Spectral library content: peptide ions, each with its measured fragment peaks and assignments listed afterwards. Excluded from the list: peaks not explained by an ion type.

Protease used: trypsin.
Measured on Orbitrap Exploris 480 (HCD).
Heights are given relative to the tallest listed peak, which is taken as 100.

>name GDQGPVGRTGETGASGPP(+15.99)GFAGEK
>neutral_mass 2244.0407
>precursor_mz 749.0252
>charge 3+
m/z, Intensität, Zuordnung
101.071, 50, imm. Q
127.087, 20, int(GP-CO)
129.066, 7, int(GA)
129.103, 12, y1-H2O
145.061, 12, a2
147.113, 10, y1
155.082, 26, int(GP)
159.077, 17, int(TG)
171.077, 27, int(P(+15.99)G)
173.056, 25, b2
186.088, 8, int(QG)
224.104, 13, int(SGP-H2O)
242.114, 18, int(SGP)
244.094, 8, int(DQ)
268.130, 7, int(GPP(+15.99))
283.104, 8, b3-H2O
284.089, 9, b3-NH3
301.115, 14, b3
325.151, 9, int(GPP(+15.99)G)
333.178, 13, y3
358.137, 20, b4
389.168, 34, int(TGET)
404.215, 19, y4
409.707, 87, y8 2+
543.258, 6, int(PP(+15.99)GFAG)
606.785, 7, b13 2+
608.305, 13, y6
633.301, 9, b14-H2O 2+
642.304, 9, b14 2+
721.354, 75, y7
818.407, 100, y8
846.405, 30, y18 2+
875.429, 78, y9
935.463, 12, y20-H2O 2+
944.466, 71, y20 2+
962.461, 77, y10
972.977, 88, y21 2+
1028.495, 8, y22-NH3 2+
1033.498, 15, y11
1037.007, 7, y22 2+
1054.495, 22, b11
1090.520, 23, y12
1127.548, 10, a12
1155.545, 11, b12
1191.569, 8, y13
1212.564, 10, b13
1255.612, 7, a14
1283.601, 10, b14
1370.630, 8, b15
1427.655, 19, b16
Certainty: 0.90